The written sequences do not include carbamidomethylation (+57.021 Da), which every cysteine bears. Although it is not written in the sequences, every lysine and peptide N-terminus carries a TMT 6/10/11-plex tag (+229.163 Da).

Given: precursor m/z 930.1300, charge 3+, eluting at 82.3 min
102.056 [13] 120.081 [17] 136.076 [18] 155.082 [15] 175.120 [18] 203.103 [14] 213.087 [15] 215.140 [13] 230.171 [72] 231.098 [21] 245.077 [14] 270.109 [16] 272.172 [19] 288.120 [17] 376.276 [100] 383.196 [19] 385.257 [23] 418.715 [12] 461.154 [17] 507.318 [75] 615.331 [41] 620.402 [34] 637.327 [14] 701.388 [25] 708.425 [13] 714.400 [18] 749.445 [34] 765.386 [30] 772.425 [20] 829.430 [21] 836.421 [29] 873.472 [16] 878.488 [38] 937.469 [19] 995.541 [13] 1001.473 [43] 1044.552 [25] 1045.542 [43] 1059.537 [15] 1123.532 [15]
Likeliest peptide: M(ox)M(ox)LQATGETITEDDIEELMK (very high)
Modified residues: oxidation on M1 and oxidation on M2 | Elemental formula: C111[13C]8H200N24[15N]2O43S3 | Intensity explained: 58% | Bonds covered: 10 of 19 | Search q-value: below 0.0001 | Protein: Troponin C, slow skeletal and cardiac muscles (Tnnc1, P19123) | Species: Mus musculus | Observed mass: 2787.368 Da | Residues whose order the peaks leave open: M1-L3, G7-E8, T9-I15
Assigned peaks:
102.056 [13](imm. E) 120.081 [17](?) 136.076 [18](?) 155.082 [15](?) 175.120 [18](?) 203.103 [14](?) 213.087 [15](?) 215.140 [13](?) 230.171 [72](intact tag) 231.098 [21](?) 245.077 [14](?) 270.109 [16](internal TGE-H2O) 272.172 [19](?) 288.120 [17](internal TGE) 376.276 [100](y1) 383.196 [19](?) 385.257 [23](?) 418.715 [12](?) 461.154 [17](internal TEDD) 507.318 [75](y2) 615.331 [41](?) 620.402 [34](y3) 637.327 [14](b3) 701.388 [25](b4-CH4SO) 708.425 [13](?) 714.400 [18](?) 749.445 [34](y4) 765.386 [30](b4) 772.425 [20](b5-CH4SO) 829.430 [21](?) 836.421 [29](b5) 873.472 [16](b6-CH4SO) 878.488 [38](y5) 937.469 [19](b6) 995.541 [13](?) 1001.473 [43](?) 1044.552 [25](?) 1045.542 [43](?) 1059.537 [15](b8-CH4SO) 1123.532 [15](b8)

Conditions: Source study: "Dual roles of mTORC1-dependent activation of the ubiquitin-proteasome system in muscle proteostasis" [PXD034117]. The specimen is from Mus musculus. Gastrocnemius or tibialis anterior lysed in SDC, trypsin digested, TMT 10-plex labeled, high-pH fractionated into 12 fractions; nanoLC (EASY-nLC 1000, C18, 90 min gradient) on Q Exactive HF, HCD. Sample details: material: skeletal muscle. For digestion, trypsin was used. Instrument | Q Exactive HF.